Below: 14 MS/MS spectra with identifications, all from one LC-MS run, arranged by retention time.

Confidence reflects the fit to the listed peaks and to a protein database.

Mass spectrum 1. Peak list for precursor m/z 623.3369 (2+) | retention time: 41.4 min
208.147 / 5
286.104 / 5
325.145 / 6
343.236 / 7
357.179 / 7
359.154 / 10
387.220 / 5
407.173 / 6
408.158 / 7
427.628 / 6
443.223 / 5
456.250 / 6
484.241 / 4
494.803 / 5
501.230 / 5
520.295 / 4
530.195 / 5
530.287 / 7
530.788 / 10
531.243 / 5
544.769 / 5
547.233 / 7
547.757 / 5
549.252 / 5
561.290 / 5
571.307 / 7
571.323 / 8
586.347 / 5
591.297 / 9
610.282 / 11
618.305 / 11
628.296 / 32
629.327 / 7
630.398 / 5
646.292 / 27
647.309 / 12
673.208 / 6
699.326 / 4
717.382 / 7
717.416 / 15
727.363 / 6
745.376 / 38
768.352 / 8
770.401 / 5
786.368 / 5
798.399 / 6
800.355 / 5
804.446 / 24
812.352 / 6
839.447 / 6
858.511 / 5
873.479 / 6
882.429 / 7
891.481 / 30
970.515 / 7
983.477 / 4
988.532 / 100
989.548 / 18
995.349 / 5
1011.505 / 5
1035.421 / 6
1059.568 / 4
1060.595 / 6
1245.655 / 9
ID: VSAPSSSSTVVPK [0.99]
Calculated mass: 1244.6612 Da
Annotation: 343.236 [y3+ +VPK], 717.416 [y7+], 804.446 [y8+ +S], 891.481 [y9+ +S], 988.532 [y10+ +P], 1059.568 [y11+ +A], 530.287 [y11++], 970.515 [y10-H2O+], 786.368 [b9-H2O+], 359.154 [internal-PSSS], 547.233 [internal-PSSSST]

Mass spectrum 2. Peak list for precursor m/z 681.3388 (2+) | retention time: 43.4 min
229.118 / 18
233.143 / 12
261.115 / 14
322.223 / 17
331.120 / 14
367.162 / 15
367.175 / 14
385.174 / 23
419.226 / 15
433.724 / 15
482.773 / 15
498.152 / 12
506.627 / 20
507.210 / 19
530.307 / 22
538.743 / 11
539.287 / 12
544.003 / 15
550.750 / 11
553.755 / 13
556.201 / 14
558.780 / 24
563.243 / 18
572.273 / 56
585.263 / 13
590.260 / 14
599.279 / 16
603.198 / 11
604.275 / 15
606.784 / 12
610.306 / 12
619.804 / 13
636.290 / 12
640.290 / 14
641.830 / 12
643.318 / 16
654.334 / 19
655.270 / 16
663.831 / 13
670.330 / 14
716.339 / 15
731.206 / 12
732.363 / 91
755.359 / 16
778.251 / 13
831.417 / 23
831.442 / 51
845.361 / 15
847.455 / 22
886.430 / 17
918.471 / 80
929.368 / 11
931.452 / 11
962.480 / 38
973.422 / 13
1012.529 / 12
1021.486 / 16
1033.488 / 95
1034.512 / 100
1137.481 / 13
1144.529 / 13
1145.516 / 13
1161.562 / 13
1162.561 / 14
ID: SLQDSVNQESVR [0.90]
Calculated mass: 1360.6583 Da
Annotation: 732.363 [y6+], 831.442 [y7+ +V], 918.471 [y8+ +S], 1033.488 [y9+ +D], 1161.562 [y10+ +Q], 1144.529 [y10-NH3+], 572.273 [y10-H2O++], 1162.561 [y10+ 13C]

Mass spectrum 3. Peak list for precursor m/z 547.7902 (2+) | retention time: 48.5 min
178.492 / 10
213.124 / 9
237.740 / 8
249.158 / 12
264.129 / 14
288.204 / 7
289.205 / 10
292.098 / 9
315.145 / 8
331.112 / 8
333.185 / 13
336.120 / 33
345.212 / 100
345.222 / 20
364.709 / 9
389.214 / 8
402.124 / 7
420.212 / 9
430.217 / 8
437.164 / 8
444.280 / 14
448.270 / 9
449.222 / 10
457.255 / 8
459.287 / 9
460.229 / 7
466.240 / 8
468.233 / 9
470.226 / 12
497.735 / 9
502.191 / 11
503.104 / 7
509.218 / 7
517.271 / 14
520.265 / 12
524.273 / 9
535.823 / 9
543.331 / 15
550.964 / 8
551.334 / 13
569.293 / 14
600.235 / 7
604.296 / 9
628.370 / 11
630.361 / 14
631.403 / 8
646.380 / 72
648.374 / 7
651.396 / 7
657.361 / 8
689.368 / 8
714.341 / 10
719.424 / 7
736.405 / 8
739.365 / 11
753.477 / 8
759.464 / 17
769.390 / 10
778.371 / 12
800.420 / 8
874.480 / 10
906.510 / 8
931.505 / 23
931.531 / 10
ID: YGDLTTVPTK [0.99]
Calculated mass: 1093.5655 Da
Annotation: 345.212 [y3+ +PTK], 444.280 [y4+ +V], 646.380 [y6+ +TT], 759.464 [y7+ +L], 874.480 [y8+ +D], 931.505 [y9+ +G], 336.120 [b3+ +YGD], 628.370 [y6-H2O+], 457.255 [y9-H2O++]

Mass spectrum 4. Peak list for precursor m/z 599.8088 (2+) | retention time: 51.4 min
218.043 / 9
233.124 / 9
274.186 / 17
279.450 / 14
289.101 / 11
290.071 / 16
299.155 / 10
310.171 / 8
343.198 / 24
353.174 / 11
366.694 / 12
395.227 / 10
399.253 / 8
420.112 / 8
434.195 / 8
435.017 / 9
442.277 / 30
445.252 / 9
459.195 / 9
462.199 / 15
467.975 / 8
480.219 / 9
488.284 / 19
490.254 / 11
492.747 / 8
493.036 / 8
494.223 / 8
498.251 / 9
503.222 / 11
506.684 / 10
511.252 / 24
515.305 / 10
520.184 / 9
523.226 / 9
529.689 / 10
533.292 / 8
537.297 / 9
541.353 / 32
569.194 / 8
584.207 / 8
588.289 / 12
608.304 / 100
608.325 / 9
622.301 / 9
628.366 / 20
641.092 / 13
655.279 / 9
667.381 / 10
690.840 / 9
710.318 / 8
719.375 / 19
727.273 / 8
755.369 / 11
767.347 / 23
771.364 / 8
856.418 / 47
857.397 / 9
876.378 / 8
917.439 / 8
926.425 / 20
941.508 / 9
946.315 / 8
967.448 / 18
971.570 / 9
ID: TLQTFPSNYK [0.99]
Calculated mass: 1197.6030 Da
Annotation: 511.252 [y4+], 608.304 [y5+ +P], 755.369 [y6+ +F], 856.418 [y7+ +T], 492.747 [y8++ +Q], 343.198 [b3+ +TLQ], 494.223 [y4-NH3+], 967.448 [y8-NH3+], 462.199 [internal-PSNY]

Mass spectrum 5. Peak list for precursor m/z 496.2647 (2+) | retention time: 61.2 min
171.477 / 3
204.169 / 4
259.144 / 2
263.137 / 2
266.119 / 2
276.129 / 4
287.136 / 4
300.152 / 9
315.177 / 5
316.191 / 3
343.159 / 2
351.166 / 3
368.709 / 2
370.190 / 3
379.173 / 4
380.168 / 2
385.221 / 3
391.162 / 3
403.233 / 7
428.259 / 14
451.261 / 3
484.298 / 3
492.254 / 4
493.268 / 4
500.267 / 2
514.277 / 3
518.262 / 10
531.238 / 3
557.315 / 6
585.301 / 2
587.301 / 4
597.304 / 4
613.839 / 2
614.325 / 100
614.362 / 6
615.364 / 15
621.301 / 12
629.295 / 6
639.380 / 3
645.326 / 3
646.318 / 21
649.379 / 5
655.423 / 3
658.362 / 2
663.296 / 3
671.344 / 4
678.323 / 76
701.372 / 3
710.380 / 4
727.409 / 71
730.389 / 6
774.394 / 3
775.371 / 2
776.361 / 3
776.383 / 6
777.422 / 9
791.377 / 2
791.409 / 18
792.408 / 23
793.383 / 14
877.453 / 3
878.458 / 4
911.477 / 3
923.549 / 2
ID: SIIGELM[Oxidation]GR [0.99]
Calculated mass: 990.5168 Da
Annotation: 379.173 [y3+ +M[Oxidation]GR], 492.254 [y4+ +L], 621.301 [y5+ +E], 678.323 [y6+ +G], 791.409 [y7+ +I], 500.267 [b5+], 315.177 [y3-CH4SO+], 428.259 [y4-CH4SO+], 614.325 [y6-CH4SO+], 727.409 [y7-CH4SO+], 774.394 [y7-NH3+], 300.152 [internal-IGE]

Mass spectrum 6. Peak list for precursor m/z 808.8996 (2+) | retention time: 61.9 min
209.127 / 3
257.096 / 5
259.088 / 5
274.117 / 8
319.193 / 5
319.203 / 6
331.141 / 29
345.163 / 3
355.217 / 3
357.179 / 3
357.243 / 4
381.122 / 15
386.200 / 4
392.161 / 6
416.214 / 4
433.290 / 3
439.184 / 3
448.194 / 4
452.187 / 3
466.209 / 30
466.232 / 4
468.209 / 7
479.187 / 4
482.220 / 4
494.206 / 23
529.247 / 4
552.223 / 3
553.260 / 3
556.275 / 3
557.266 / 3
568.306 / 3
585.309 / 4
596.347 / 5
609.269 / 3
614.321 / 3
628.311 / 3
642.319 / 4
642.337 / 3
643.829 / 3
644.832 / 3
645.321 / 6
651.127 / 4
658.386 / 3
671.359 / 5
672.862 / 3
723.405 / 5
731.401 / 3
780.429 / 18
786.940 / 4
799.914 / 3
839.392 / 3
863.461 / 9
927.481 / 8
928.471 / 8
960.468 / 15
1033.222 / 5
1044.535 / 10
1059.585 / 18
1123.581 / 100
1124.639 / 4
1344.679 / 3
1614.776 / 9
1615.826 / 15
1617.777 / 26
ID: LC[Carbamidomethyl]GYPVM[Oxidation]GQYLTAK [0.90]
Calculated mass: 1615.7738 Da
Annotation: 319.193 [y3+ +TAK], 723.405 [y6+ +QYL], 780.429 [y7+ +G], 1123.581 [y10+ +PVM[Oxidation]], 643.829 [y11++ +Y], 274.117 [b2+ +LC[Carbamidomethyl]], 331.141 [b3+ +G], 494.206 [b4+ +Y], 863.461 [y8-CH4SO+], 1059.585 [y10-CH4SO+], 466.209 [a4+], 381.122 [internal-C[Carbamidomethyl]GY], 529.247 [internal-PVM[Oxidation]GQ]

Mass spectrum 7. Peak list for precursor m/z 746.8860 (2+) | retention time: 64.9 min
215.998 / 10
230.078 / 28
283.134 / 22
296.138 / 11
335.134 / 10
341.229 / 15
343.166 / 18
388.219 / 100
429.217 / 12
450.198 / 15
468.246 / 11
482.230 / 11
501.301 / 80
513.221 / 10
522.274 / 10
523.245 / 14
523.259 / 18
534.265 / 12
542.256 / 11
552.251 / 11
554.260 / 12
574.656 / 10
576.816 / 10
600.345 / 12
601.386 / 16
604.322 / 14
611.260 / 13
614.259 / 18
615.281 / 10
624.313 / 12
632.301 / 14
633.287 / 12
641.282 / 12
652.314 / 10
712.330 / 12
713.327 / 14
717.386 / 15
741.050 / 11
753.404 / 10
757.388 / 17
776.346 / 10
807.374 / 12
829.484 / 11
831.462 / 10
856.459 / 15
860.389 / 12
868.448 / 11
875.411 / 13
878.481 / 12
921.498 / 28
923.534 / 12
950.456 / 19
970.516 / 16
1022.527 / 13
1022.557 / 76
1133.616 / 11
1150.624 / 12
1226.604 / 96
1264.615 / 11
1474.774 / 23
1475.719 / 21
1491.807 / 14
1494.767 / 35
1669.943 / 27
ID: NDIQTSSFVLPSGK [0.90]
Calculated mass: 1491.7569 Da
Annotation: 388.219 [y4+], 501.301 [y5+ +L], 921.498 [y9+], 1022.557 [y10+ +T], 1150.624 [y11+ +Q], 230.078 [b2+ +ND], 343.166 [b3+ +I], 554.260 [b5-H2O+], 641.282 [b6-H2O+]

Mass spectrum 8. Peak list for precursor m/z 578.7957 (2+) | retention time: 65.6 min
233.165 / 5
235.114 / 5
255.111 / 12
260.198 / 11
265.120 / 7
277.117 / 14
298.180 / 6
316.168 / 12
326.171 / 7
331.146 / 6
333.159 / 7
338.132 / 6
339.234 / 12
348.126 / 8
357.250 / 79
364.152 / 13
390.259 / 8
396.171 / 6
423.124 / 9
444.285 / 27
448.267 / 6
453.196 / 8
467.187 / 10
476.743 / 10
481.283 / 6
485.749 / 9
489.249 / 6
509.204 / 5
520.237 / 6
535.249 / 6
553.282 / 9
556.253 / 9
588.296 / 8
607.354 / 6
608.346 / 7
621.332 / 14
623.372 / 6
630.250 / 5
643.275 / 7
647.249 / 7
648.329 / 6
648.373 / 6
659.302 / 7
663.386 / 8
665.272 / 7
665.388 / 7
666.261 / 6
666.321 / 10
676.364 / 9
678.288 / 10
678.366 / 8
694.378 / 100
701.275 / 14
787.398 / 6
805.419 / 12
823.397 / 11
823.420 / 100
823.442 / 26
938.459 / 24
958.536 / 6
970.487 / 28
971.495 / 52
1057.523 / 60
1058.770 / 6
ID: VSFESYSPLK [0.99]
Calculated mass: 1155.5812 Da
Annotation: 260.198 [y2+ +LK], 357.250 [y3+ +P], 444.285 [y4+ +S], 694.378 [y6+ +SY], 823.420 [y7+ +E], 970.487 [y8+ +F], 485.749 [y8++], 1057.523 [y9+ +S], 676.364 [y6-H2O+], 805.419 [y7-H2O+], 476.743 [y8-H2O++], 316.168 [b3-H2O+], 277.117 [internal-FE], 364.152 [internal-SFE]

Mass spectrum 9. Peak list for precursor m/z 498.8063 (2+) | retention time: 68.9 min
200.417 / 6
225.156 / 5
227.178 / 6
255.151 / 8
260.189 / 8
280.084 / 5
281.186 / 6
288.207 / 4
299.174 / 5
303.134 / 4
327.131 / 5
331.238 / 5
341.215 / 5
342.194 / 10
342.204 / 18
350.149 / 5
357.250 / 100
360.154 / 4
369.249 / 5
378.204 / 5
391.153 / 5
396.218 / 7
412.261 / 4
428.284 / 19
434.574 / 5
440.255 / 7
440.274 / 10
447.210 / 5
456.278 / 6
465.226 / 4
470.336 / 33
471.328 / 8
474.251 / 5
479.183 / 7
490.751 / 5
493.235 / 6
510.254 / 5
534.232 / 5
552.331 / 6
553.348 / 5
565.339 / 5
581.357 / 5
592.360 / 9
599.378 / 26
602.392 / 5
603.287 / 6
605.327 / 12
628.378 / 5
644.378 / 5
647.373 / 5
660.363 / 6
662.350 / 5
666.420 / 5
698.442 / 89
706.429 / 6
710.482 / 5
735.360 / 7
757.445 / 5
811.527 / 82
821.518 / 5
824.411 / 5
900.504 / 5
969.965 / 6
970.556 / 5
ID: GQLVELPLK [0.99]
Calculated mass: 995.6015 Da
Annotation: 357.250 [y3+ +PLK], 470.336 [y4+ +L], 599.378 [y5+ +E], 698.442 [y6+ +V], 811.527 [y7+ +L], 299.174 [b3+ +GQL], 581.357 [y5-H2O+], 341.215 [y6-NH3++], 510.254 [b5-NH3+], 342.204 [internal-LVE]

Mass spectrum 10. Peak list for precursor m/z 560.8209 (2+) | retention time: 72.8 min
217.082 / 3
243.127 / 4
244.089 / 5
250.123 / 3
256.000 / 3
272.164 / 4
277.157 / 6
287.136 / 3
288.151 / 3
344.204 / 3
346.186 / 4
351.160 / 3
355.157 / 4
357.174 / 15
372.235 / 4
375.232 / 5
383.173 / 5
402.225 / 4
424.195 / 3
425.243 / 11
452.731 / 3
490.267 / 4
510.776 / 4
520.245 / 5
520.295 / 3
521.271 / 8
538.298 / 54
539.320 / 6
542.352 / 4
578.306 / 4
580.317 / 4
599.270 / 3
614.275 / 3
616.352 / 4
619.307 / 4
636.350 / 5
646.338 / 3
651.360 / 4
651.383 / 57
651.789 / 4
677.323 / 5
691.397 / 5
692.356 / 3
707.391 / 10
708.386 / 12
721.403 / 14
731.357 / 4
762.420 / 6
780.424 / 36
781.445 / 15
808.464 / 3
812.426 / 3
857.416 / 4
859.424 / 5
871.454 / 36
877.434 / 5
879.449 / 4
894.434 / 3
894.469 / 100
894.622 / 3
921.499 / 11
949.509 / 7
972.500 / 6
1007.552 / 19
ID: LLNELYSLR [0.99]
Calculated mass: 1119.6288 Da
Annotation: 375.232 [y3+ +SLR], 538.298 [y4+ +Y], 651.383 [y5+ +L], 780.424 [y6+ +E], 894.469 [y7+ +N], 1007.552 [y8+ +L], 521.271 [y4-NH3+], 762.420 [y6-H2O+], 877.434 [y7-NH3+], 277.157 [internal-LY], 357.174 [internal-LNE]

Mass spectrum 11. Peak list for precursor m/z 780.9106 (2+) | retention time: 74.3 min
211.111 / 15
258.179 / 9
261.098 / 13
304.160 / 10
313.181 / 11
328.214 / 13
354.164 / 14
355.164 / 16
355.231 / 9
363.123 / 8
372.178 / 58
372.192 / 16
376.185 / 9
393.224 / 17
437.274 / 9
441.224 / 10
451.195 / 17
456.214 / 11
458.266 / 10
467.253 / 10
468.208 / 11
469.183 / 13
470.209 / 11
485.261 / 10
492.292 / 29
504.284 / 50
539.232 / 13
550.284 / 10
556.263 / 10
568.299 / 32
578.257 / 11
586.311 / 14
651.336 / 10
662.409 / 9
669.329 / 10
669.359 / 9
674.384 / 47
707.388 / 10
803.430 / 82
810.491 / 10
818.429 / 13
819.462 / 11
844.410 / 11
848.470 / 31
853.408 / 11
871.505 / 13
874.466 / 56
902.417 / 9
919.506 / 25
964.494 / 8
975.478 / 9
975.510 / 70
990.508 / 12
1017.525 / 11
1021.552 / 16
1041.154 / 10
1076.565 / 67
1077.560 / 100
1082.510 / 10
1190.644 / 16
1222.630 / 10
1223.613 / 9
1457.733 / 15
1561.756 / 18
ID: EELITTAEGISLER [0.99]
Calculated mass: 1559.8043 Da
Annotation: 304.160 [y2+ +ER], 504.284 [y4+ +SL], 674.384 [y6+ +GI], 803.430 [y7+ +E], 874.466 [y8+ +A], 975.510 [y9+ +T], 1076.565 [y10+ +T], 372.178 [b3+ +EEL], 485.261 [b4+ +I], 586.311 [b5+ +T], 707.388 [y13-H2O++], 354.164 [b3-H2O+], 467.253 [b4-H2O+], 568.299 [b5-H2O+]

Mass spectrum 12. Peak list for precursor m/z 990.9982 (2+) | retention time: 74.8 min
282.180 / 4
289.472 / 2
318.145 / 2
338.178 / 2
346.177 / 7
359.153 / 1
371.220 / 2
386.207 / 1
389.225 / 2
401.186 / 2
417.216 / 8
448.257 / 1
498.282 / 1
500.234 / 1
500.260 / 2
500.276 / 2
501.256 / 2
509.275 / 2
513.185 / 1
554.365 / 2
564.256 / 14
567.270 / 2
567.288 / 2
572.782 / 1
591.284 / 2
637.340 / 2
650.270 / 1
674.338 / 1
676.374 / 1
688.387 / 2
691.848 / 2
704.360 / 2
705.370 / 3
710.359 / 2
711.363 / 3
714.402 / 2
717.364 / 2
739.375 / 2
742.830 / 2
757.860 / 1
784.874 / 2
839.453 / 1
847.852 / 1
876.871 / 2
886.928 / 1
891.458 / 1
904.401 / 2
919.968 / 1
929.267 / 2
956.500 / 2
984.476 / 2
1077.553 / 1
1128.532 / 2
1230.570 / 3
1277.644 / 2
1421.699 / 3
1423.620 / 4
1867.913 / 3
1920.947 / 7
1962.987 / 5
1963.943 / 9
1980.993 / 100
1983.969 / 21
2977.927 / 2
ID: IKEEGFAEDEFNQLALK [0.90]
Calculated mass: 1979.9840 Da
Annotation: 1077.553 [y9+], 1277.644 [y11+ +AE], 1867.913 [y16+], 500.276 [b4+], 704.360 [b6+ +GF], 1980.993 [parent+]

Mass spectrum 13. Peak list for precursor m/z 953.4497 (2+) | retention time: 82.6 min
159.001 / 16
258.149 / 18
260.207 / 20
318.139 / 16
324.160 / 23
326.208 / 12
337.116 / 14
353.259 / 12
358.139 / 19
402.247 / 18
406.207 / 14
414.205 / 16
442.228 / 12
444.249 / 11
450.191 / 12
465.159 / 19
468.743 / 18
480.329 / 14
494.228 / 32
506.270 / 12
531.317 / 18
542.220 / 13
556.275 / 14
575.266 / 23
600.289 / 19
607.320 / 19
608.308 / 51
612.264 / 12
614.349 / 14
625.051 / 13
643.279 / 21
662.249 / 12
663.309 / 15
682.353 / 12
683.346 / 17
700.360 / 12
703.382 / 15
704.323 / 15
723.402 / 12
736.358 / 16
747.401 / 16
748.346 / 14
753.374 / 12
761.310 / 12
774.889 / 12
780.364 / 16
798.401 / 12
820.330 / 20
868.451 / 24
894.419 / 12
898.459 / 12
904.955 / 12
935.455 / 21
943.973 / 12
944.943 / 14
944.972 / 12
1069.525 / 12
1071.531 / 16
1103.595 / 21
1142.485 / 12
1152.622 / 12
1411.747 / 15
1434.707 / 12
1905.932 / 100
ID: TSASIDFDSNFLNSM[Oxidation]IK [0.90]
Calculated mass: 1904.8826 Da
Annotation: 608.308 [y5+], 868.451 [y7+ +FL], 1069.525 [y9+ +SN], 780.364 [y13++], 575.266 [b6+], 703.382 [y6-H2O+], 894.419 [y16-NH3++], 442.228 [b5-H2O+], 704.323 [b7-H2O+], 944.943 [parent-NH3++]

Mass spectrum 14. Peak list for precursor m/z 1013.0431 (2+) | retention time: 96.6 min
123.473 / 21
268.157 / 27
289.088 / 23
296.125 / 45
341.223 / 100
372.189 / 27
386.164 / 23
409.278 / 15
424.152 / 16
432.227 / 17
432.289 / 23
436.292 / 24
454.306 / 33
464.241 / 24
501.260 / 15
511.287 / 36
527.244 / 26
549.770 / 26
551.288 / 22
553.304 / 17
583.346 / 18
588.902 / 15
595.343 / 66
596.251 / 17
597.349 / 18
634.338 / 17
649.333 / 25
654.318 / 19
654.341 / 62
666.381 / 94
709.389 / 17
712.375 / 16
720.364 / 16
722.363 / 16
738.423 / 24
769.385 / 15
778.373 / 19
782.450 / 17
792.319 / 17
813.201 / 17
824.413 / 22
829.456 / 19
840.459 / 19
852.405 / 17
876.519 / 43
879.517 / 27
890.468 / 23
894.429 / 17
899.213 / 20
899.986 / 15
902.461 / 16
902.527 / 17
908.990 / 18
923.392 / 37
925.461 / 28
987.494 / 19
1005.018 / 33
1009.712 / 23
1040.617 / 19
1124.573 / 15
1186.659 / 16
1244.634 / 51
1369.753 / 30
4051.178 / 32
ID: INILEQAGM[Oxidation]YPIAYLTAK [0.90]
Calculated mass: 2024.0652 Da
Annotation: 432.289 [y4+], 595.343 [y5+ +Y], 666.381 [y6+ +A], 876.519 [y8+ +PI], 341.223 [b3+ +INI], 454.306 [b4+ +L], 583.346 [b5+ +E], 782.450 [b7+ +QA], 511.287 [y9-H2O++], 649.333 [y12-NH3++], 890.468 [y16-H2O++], 436.292 [b4-H2O+]

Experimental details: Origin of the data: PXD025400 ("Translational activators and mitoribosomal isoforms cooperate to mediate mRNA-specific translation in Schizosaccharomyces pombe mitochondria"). The sample material stems from Schizosaccharomyces pombe 927. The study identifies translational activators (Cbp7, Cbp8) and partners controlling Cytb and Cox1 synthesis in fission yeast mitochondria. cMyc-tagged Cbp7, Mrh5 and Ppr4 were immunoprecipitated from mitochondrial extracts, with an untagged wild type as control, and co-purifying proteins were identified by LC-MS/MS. Sample conditions: material: mitochondria; extract: anti-cMyc immunoprecipitate. Proteins were subjected to digestion with trypsin. Instrument used: timsTOF Pro.